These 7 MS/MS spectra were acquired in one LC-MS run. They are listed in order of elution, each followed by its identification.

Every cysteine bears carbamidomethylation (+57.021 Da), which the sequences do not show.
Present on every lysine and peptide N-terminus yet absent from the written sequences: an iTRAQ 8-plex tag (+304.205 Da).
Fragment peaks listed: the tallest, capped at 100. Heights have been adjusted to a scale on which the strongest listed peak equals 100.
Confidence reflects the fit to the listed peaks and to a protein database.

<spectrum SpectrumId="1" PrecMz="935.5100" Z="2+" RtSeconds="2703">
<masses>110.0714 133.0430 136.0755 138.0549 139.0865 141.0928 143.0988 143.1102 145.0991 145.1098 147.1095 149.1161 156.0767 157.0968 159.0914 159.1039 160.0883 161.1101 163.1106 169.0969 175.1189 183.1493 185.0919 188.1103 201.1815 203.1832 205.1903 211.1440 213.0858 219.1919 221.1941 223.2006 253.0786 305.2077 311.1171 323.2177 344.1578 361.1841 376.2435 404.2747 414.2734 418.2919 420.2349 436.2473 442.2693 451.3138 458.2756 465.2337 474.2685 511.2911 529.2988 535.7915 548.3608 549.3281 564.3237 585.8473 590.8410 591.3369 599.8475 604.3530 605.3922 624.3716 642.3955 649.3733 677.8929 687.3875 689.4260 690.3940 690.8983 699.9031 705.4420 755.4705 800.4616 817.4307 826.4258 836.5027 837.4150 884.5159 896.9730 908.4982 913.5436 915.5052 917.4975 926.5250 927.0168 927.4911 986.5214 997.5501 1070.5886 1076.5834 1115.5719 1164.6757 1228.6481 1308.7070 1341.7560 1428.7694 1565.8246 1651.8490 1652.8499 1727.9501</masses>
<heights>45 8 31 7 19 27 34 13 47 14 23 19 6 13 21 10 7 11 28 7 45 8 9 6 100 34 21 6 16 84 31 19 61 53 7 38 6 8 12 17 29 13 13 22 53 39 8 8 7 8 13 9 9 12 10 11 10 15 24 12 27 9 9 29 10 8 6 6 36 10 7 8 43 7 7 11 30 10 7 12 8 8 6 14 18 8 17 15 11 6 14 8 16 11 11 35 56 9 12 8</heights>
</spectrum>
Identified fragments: 110.07 H immonium | 175.12 y1+ | 344.16 y3-NH3+ | 361.18 y3+ | 414.27 a1+ | 442.27 b1+ | 474.27 y4+ | 511.29 b2-H2O+ | 529.30 b2+ | 535.79 b7++ | 624.37 b3-H2O+ | 642.40 b3+ | 687.39 y6+ | 755.47 b4+ | 800.46 y7+ | 884.52 b5+ | 915.51 y8+ | 926.53 precursor-H2O++ | 927.02 precursor-NH3++ | 986.52 y9+ | 1070.59 b7+ | 1115.57 y10+ | 1228.65 y11+ | 1341.76 y12+ | 1428.77 y13+
Best hit: HSLLEADINVLGER 90%
Formula: C74[13C]7H136N23[15N]O26; Mass error: -11.1 ppm; Source protein: Spectrin beta chain (C7M84_024728, A0A423U089); Location: 563-576; Species: Penaeus vannamei

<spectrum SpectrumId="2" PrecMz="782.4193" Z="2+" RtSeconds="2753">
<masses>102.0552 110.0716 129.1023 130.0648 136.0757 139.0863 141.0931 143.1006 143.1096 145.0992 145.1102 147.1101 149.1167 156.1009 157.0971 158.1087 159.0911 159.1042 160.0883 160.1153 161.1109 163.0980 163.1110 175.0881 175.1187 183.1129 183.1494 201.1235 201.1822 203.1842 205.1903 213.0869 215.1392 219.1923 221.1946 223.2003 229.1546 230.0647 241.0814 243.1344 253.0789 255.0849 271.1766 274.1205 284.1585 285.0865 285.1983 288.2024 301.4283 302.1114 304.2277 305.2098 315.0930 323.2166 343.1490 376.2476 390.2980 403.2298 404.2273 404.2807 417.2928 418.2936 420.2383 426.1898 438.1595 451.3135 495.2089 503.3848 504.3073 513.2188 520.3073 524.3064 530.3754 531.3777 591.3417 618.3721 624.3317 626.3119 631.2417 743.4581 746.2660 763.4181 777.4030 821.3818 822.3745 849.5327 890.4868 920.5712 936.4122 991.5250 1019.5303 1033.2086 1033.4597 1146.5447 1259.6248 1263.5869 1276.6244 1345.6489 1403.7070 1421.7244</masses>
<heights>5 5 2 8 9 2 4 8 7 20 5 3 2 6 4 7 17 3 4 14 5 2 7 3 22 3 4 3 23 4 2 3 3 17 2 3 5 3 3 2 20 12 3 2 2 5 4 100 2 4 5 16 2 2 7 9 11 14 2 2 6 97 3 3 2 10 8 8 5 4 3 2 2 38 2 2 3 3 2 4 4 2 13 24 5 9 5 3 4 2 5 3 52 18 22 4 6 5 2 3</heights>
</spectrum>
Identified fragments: 175.12 y1+ | 213.09 int PD | 271.18 y2-NH3+ | 288.20 y2+ | 305.21 cleaved tag | 390.30 a1+ | 403.23 y3+ | 418.29 b1+ | 503.38 a2+ | 531.38 b2+ | 631.24 int PDTMAD | 743.46 b4+ | 821.38 y7+ | 936.41 y8+ | 1033.46 y9+ | 1146.54 y10+ | 1276.62 b9+
Best hit: LIPDTMADDIR 99%
Formula: C60[13C]7H114N17[15N]O22S; Mass error: -2.6 ppm; Source protein: Small ribosomal subunit protein eS1 (C7M84_002597, A0A3R7MJX1); Location: 191-201; Species: Penaeus vannamei

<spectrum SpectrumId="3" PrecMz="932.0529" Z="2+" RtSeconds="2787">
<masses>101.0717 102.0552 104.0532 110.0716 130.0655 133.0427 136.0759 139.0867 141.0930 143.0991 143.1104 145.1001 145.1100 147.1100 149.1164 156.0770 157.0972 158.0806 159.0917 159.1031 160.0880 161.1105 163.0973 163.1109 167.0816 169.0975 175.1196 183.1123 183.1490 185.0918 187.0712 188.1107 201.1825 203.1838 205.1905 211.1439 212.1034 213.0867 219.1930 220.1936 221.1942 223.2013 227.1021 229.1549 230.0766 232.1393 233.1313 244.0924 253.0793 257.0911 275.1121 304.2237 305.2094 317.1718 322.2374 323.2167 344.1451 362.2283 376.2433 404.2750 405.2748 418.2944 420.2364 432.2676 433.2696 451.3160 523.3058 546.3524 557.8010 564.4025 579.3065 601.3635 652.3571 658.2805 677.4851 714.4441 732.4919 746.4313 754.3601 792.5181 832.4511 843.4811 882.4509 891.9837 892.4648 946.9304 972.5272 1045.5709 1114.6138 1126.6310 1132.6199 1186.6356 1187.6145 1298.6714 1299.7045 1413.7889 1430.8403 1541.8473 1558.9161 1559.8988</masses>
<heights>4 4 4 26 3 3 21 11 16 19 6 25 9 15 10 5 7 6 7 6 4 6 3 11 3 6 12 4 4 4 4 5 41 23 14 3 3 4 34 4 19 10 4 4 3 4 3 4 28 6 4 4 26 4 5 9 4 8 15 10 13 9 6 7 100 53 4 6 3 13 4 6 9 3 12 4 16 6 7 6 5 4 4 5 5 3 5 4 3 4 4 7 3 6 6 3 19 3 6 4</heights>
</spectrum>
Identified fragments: 101.07 Q immonium | 102.06 E immonium | 305.21 cleaved tag | 344.15 int EVD | 405.27 a1+ | 433.27 b1+ | 451.32 y1+ | 564.40 y2+ | 601.36 b3+ | 677.49 y3+ | 714.44 b4+ | 792.52 y4+ | 843.48 b5+ | 972.53 b6+ | 1186.64 b8+ | 1299.70 b9+ | 1430.84 y10+
Best hit: QPALEEVDLLK 99%
Formula: C70[13C]14H143N19[15N]2O25; Mass error: -3.3 ppm

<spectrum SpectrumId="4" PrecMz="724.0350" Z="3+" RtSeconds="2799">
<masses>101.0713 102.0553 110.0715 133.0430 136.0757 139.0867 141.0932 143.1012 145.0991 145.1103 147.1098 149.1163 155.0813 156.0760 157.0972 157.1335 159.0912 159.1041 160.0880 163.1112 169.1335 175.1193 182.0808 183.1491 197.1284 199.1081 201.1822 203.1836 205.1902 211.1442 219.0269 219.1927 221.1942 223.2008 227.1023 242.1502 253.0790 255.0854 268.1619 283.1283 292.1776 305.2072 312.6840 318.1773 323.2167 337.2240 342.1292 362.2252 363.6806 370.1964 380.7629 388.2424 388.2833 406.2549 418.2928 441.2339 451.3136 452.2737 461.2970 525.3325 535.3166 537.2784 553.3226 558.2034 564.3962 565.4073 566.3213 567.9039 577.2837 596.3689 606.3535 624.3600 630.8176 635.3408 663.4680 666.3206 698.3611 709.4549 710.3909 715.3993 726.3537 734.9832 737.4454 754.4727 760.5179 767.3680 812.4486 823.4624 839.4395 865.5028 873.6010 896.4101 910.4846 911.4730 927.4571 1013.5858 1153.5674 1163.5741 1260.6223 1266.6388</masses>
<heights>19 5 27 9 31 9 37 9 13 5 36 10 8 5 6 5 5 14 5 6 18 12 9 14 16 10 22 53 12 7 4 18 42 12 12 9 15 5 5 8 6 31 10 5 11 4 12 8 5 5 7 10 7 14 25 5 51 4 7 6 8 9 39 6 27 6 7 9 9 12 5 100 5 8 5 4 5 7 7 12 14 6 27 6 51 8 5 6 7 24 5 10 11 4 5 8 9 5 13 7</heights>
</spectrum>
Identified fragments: 102.06 E immonium | 133.04 C(cam) immonium | 175.12 y1+ | 537.28 y5+ | 566.32 b2+ | 630.82 y12++ | 666.32 y6+ | 698.36 a3+ | 726.35 b3+ | 767.37 y7+ | 839.44 b4+ | 896.41 y8+ | 910.48 b5+ | 1163.57 y11+ | 1260.62 y12+
Best hit: FNCIAPGPIETEGAFSR 90%
Formula: C89[13C]7H148N25[15N]O29S; Mass error: +0.0 ppm; Source protein: 2,4-dienoyl-CoA reductase, mitochondrial (C7M84_014003, A0A423SUJ8); Location: 241-257; Species: Penaeus vannamei

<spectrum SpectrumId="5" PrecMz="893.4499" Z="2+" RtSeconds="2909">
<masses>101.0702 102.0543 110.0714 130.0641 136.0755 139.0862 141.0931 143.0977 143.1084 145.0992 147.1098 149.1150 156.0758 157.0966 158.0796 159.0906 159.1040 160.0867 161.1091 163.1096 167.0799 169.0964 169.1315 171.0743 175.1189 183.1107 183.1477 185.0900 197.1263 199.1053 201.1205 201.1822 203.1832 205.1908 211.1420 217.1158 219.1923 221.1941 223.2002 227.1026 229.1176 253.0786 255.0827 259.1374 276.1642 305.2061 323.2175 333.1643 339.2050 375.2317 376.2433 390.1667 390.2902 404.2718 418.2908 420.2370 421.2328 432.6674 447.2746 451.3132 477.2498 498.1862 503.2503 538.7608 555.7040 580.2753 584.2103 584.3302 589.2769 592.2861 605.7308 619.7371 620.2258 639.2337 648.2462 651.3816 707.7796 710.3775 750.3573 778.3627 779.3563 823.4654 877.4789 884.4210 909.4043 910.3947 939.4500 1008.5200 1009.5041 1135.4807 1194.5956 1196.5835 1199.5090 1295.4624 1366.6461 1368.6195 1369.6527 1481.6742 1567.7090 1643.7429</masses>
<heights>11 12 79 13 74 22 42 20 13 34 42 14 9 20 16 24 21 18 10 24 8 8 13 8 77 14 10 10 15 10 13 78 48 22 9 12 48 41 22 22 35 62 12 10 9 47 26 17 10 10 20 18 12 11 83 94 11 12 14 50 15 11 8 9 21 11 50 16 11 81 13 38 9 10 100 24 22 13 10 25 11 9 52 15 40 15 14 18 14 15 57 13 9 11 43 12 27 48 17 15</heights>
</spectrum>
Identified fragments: 102.05 E immonium | 136.08 Y immonium | 159.09 W immonium | 175.12 y1+ | 259.14 y2-NH3+ | 276.16 y2+ | 375.23 y3+ | 390.17 int PEY | 420.24 b1+ | 503.25 int PEYI | 592.29 b3+ | 651.38 y5+ | 778.36 b4+ | 877.48 y7+ | 884.42 precursor-H2O++ | 909.40 b5+ | 1008.52 y8+ | 1135.48 b7+ | 1194.60 y9+ | 1366.65 y11+
Best hit: DGDWMPEYIVTR 90%
Formula: C73[13C]7H120N19[15N]O24S; Mass error: +8.0 ppm

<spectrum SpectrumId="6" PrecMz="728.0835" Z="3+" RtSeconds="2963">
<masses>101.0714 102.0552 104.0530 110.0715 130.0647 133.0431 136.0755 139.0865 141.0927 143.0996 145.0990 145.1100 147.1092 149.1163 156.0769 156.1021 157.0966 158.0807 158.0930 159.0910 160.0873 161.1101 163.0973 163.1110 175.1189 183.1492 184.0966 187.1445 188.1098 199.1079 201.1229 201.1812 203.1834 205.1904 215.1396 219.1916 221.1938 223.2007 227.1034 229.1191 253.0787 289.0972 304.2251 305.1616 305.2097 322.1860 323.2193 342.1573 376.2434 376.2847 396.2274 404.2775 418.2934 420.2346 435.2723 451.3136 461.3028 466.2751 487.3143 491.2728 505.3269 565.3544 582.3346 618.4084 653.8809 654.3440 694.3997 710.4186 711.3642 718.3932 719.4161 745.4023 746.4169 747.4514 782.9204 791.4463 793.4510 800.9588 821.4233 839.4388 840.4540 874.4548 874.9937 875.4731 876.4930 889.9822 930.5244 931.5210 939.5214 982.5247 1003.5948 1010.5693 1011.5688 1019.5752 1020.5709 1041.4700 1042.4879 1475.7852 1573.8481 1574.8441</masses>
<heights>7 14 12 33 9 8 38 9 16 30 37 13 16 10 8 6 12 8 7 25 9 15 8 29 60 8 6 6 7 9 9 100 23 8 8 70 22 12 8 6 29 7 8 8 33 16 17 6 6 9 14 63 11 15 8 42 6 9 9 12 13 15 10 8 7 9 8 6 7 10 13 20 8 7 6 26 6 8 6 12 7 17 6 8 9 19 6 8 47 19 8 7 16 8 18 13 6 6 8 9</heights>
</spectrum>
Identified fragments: 102.06 E immonium | 136.08 Y immonium | 158.09 y1-NH3+ | 175.12 y1+ | 305.16 y2-NH3+ | 305.21 cleaved tag | 322.19 y2+ | 376.28 a1+ | 404.28 b1+ | 435.27 y3+ | 487.31 b2-H2O+ | 505.33 b2+ | 582.33 y4+ | 618.41 b3+ | 653.88 y7++ | 710.42 b7-H2O++ | 718.39 y8++ | 719.42 b7++ | 745.40 y5+ | 747.45 b4+ | 782.92 y9++ | 800.96 b8++ | 874.45 y6+ | 876.49 b5+ | 889.98 y11++
Best hit: VTLEEKEYFLFR 99%
Formula: C89[13C]14H160N22[15N]2O27; Mass error: -0.4 ppm

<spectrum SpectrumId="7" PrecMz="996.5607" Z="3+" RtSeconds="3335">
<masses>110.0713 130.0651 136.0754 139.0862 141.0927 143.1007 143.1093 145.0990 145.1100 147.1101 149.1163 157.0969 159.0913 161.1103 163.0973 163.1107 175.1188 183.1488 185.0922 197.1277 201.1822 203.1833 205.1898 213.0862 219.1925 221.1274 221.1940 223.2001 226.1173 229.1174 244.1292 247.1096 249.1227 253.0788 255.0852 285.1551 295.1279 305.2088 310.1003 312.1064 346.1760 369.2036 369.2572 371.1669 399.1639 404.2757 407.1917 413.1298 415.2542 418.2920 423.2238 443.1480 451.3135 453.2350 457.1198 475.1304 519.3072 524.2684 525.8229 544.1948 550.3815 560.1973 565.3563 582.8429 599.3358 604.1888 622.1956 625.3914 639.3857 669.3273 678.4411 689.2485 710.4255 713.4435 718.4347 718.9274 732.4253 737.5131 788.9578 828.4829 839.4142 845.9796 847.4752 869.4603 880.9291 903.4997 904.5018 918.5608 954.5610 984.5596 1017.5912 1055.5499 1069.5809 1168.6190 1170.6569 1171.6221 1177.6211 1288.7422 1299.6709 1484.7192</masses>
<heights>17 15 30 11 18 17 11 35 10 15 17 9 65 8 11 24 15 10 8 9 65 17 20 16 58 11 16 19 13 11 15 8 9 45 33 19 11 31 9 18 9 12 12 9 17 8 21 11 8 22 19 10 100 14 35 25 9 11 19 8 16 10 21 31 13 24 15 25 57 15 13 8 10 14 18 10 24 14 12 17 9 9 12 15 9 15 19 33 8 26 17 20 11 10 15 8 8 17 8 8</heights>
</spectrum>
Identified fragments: 159.09 W immonium | 305.21 cleaved tag | 369.26 b1++ | 451.31 y1+ | 525.82 b4++ | 565.36 y2+ | 582.84 b5++ | 639.39 b6++ | 678.44 y3+ | 732.43 b7++ | 737.51 b1+ | 788.96 b8++ | 845.98 b9++ | 903.50 b10++ | 954.56 y5+ | 1069.58 y6+
Best hit: KTPDNLWLNDLDEFLNK 99%
Formula: C115[13C]21H215N32[15N]3O39; Mass error: +2.4 ppm; Source protein: DNA topoisomerase 2 (C7M84_004026, A0A3R7MIC9); Location: 1154-1170; Species: Penaeus vannamei

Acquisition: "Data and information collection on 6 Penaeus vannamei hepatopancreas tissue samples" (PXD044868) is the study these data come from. Source organism: Penaeus vannamei. Sample details: material: hepatopancreas; treatment: white spot syndrome virus infection; time: 12 h post infection. Peptides were produced with trypsin as the protease. Recorded on Q Exactive HF.